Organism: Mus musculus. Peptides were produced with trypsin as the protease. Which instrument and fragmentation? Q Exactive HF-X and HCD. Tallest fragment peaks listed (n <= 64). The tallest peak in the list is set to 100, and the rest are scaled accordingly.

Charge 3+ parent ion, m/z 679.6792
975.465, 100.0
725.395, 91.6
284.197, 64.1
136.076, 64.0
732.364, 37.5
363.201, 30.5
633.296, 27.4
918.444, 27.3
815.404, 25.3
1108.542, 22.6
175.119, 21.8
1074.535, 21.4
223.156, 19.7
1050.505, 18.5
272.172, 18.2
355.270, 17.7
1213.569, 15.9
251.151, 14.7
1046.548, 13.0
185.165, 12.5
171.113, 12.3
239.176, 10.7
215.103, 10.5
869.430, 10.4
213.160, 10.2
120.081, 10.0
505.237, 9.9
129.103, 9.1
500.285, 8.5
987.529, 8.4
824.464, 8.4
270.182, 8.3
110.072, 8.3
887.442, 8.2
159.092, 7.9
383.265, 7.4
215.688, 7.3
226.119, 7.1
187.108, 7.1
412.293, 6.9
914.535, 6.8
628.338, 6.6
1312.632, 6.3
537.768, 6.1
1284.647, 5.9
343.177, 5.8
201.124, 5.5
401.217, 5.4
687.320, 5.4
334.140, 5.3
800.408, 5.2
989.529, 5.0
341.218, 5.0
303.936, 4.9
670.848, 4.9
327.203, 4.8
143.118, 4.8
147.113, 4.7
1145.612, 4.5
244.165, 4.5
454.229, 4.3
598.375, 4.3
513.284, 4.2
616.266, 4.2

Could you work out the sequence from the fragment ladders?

Neutral precursor mass: 2036.016 Da, from m/z 679.6792 at charge 3+.

Start at 19.018 (water plus a proton) and follow the y series from the C-terminus:
y1 175.119: +156.101 = R
y2 272.172: +97.053 = P
y3 401.217: +129.045 = E
y4 500.285: +99.068 = V
y5 628.338: +128.053 = Q
y6 725.395: +97.057 = P
y7 824.464: +99.069 = V
y8 987.529: +163.065 = Y
From: last y ion; to: whole peptide (MH+); difference: 1049.49 = an unassigned stretch

With a proton (1.007) as the starting point, the b ladder from the N-terminus reads:
b(n) 687.320: +686.313 = an unassigned stretch
b(n) 800.408: +113.088 = L/I
b(n) 887.442: +87.034 = S
b(n) 1050.505: +163.063 = Y
b(n) 1213.569: +163.064 = Y
b(n) 1312.632: +99.063 = V

These singly charged ions give only part of the sequence: (686.313 Da)LSYYVPQVEPR. I and L are not distinguished.

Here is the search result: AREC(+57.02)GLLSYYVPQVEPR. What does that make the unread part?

The gap of 686.313 is AREC(+57.02)GL, calculated 686.317.
Calculated mass 2036.015 Da; observed 2036.016 Da.

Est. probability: 99%
Peak assignments:
136.076,imm. Y
175.119,y1
272.172,y2
363.201,y6²⁺
401.217,y3
454.229,internal PQVE
500.285,y4
628.338,y5
687.320,b6
725.395,y6
800.408,b7
824.464,y7
869.430,b8-H2O
887.442,b8
987.529,y8
1050.505,b9
1213.569,b10
1284.647,a11
1312.632,b11
Looks chimeric with: LGLVGWVQNTDR (2+), giving b2 171.113, b3 284.197, b4 383.265, y4 505.237, y5 633.296, y6 732.364, y7 918.444, y8 975.465, y9 1074.535